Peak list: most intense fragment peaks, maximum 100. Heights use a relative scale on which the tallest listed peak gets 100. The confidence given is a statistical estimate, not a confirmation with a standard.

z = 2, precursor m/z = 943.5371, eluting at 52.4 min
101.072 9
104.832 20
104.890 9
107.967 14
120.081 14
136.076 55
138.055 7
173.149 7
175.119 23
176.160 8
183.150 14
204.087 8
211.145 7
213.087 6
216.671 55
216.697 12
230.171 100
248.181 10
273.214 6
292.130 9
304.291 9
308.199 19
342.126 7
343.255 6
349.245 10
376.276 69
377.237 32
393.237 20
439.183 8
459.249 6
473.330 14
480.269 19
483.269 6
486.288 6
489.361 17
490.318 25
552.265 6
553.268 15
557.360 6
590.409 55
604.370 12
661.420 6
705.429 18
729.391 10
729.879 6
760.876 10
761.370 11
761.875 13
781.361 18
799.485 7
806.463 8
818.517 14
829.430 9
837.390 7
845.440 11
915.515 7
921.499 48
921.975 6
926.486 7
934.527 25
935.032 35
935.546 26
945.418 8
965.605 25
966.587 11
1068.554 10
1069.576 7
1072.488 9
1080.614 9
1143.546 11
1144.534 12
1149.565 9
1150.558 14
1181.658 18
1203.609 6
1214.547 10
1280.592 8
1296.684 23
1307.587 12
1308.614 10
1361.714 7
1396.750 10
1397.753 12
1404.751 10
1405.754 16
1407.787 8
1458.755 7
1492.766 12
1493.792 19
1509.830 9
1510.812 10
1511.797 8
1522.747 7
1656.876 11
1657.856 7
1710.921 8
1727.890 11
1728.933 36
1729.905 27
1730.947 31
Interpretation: (+229.16)-FLNTTDFLDTIK(+229.16)
Confidence: 99%
Matched intensity: 41%
Termini: one end was not made by the enzyme
Residues whose order the peaks leave open: none
Peaks accounted for:
120.081  F immonium
230.171  whole tag
349.245  a1
376.276  y1
377.237  b1
489.361  y2
490.318  b2
590.409  y3
604.370  b3
705.429  y4
806.463  b5
818.517  y5
921.499  b6
934.527  p-H2O^2+
935.032  p-NH3^2+
965.605  y6
1068.554  b7
1080.614  y7
1181.658  b8
1296.684  b9
1396.750  y10
1397.753  y10 13C
1492.766  b11-H2O
1493.792  b11-NH3
1509.830  y11
1510.812  b11

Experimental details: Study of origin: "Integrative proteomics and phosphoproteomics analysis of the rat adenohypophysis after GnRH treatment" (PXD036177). The material is from Rattus norvegicus. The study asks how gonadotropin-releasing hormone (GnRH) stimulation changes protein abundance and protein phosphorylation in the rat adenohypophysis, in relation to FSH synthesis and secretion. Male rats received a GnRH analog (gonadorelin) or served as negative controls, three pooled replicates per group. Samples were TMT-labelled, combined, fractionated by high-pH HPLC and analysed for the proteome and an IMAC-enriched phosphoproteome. Conditions of this sample: material: adenohypophysis; multiplexed conditions: negative control and GnRH (gonadorelin) treated. Protease for the digest: trypsin. Fragmentation was carried out by HCD, with Q Exactive HF as the instrument.